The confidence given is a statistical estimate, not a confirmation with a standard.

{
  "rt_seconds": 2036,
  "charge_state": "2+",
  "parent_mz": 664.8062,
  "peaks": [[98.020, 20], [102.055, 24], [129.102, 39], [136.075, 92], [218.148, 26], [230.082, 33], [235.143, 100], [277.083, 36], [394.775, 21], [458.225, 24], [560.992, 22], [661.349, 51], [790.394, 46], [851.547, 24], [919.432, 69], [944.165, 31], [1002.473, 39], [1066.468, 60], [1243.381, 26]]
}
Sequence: VYM[+15.9949]EESVQEAK
Assignment confidence: firm
Also possible: -
PTMs: oxidation on M3
Elemental formula: C56H89N13O22S
Calculated mass: 1327.5966 Da
Mass error: +1.0 ppm
Intensity explained: 77%
Bonds covered: 5 of 10
From protein: DNA polymerase I (polA, A0ABN3ZCW4)
Protein positions: 752-762
Ion assignments:
* 102.055 = imm(E)
* 129.102 = y1-H2O
* 136.075 = imm(Y)
* 218.148 = y2
* 235.143 = a2
* 277.083 = M[+15.9949]E internal
* 458.225 = y4-NH3
* 661.349 = y6
* 790.394 = y7
* 919.432 = y8
* 1002.473 = y9-CH4SO
* 1066.468 = y9

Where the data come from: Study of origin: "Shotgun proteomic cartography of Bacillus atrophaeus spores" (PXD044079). The sample was obtained from Bacillus atrophaeus ATCC 9372. The sample: strain: ATCC 9372; material: spores; extract: SDS-PAGE single band, trypsin digest. The protease used was trypsin. Data acquired on Q Exactive HF.